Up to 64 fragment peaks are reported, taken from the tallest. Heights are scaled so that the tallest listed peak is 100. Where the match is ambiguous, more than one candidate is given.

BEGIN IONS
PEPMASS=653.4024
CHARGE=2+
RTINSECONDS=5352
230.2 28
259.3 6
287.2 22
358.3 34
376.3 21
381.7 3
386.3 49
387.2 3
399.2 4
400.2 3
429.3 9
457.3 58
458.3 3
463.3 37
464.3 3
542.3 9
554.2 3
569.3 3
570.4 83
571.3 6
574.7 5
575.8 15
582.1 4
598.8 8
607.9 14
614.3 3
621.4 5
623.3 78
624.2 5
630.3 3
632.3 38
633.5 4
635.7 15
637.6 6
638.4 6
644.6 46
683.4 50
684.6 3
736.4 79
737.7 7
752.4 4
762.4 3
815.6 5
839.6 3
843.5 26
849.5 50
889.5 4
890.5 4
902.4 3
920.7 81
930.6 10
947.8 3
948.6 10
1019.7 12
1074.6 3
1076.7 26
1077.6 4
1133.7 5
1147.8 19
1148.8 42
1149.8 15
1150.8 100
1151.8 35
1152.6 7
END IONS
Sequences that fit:
1. [TMT6plex]-GVALLC[Carbamidomethyl]SK[TMT6plex], 0.99
Modified residues: a TMT 6/10/11-plex tag on the N-terminus, carbamidomethylation on C6 and a TMT 6/10/11-plex tag on K8 | Molecular formula: C52[13C]8H106N12[15N]2O15S | Monoisotopic mass: 1304.7892 Da | Precursor mass error: +0.8 ppm | Share of listed intensity explained: 63% | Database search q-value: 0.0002 | Protein: Dynein heavy chain 8 (PAPYR_5947, A0ABQ8ULL9) | Position in protein: 4247-4254 | Species: Paratrimastix pyriformis | Precursor neutral mass: 1304.790 Da
What each peak is: y1 = 376.3 | y2 = 463.3 | y3 = 623.3 | y4 = 736.4 | y5 = 849.5 | y6 = 920.7 | y7 = 1019.7 | b1 = 287.2 | b2 = 386.3 | b3 = 457.3 | b4 = 570.4 | b5 = 683.4 | b6 = 843.5 | b7 = 930.6 | a1 = 259.3 | a2 = 358.3 | a3 = 429.3 | a4 = 542.3 | a6 = 815.6 | precursor-H2O++ = 644.6 | b2 isotope = 387.2 | b3 isotope = 458.3 | y2 isotope = 464.3 | b4 isotope = 571.3 | y3 isotope = 624.2 | b5 isotope = 684.6

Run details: This one is from Paratrimastix pyriformis. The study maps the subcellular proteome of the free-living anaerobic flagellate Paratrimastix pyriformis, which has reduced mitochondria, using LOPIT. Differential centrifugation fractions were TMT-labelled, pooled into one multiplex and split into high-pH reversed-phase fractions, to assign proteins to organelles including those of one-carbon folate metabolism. Conditions of this sample: material: cells; tmt channels: differential centrifugation subcellular fractions (LOPIT). Protease: trypsin. Measured on Orbitrap Fusion (CID). MS2 resolution: low (0.5 m/z tolerance).